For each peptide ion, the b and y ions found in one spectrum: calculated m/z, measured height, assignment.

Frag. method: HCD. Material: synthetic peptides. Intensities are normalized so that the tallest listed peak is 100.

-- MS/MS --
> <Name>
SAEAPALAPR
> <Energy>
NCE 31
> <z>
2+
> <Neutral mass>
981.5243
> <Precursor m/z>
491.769
m/z & RelativeIntensity & annotation \\
159.076 & 55 & b2 \\
175.119 & 51 & y1 \\
288.119 & 37 & b3 \\
312.695 & 23 & y6(2+) \\
343.209 & 10 & y3 \\
359.156 & 7 & b4 \\
456.293 & 16 & y4 \\
527.246 & 2 & b6 \\
527.330 & 10 & y5 \\
624.383 & 100 & y6 \\
695.420 & 32 & y7 \\
711.367 & 23 & b8 \\
824.462 & 20 & y8 \\
895.500 & 3 & y9 \\

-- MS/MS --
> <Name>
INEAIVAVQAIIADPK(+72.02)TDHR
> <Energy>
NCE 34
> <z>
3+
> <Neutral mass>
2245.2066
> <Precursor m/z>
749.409
m/z & RelativeIntensity & annotation \\
175.119 & 35 & y1 \\
228.134 & 35 & b2 \\
312.178 & 34 & y2 \\
357.177 & 21 & b3 \\
413.214 & 9 & y6(2+) \\
427.205 & 3 & y3 \\
428.214 & 20 & b4 \\
528.253 & 4 & y4 \\
541.298 & 5 & b5 \\
562.788 & 4 & y9(2+) \\
711.404 & 6 & b7 \\
825.421 & 100 & y6 \\
910.512 & 3 & b17(2+) \\
940.448 & 15 & y7 \\
1011.485 & 37 & y8 \\
1124.569 & 36 & y9 \\
1237.654 & 18 & y10 \\
1308.691 & 18 & y11 \\
1436.749 & 11 & y12 \\
1535.818 & 4 & y13 \\

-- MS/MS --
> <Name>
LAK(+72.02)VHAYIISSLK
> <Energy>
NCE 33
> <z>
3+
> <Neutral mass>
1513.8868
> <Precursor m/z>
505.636
m/z & RelativeIntensity & annotation \\
147.113 & 43 & y1 \\
185.128 & 22 & b2 \\
260.197 & 17 & y2 \\
311.190 & 22 & b5(2+) \\
346.708 & 3 & b6(2+) \\
347.229 & 18 & y3 \\
385.245 & 17 & b3 \\
428.240 & 10 & b7(2+) \\
434.261 & 40 & y4 \\
484.782 & 5 & b8(2+) \\
516.298 & 59 & y9(2+) \\
547.345 & 30 & y5 \\
565.832 & 11 & y10(2+) \\
621.372 & 8 & b5 \\
660.429 & 25 & y6 \\
665.890 & 55 & y11(2+) \\
692.409 & 12 & b6 \\
701.409 & 100 & y12(2+) \\
823.492 & 36 & y7 \\
855.472 & 34 & b7 \\
894.529 & 48 & y8 \\
968.556 & 25 & b8 \\
1031.588 & 40 & y9 \\
1130.657 & 24 & y10 \\

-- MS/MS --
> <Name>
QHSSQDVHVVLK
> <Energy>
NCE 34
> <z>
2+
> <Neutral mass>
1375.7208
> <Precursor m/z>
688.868
m/z & RelativeIntensity & annotation \\
147.113 & 86 & y1 \\
260.197 & 84 & y2 \\
266.125 & 55 & b2 \\
359.265 & 80 & y3 \\
458.334 & 31 & y4 \\
595.393 & 23 & y5 \\
624.838 & 29 & y11(2+) \\
694.461 & 23 & y6 \\
1024.579 & 36 & y9 \\
1111.611 & 100 & y10 \\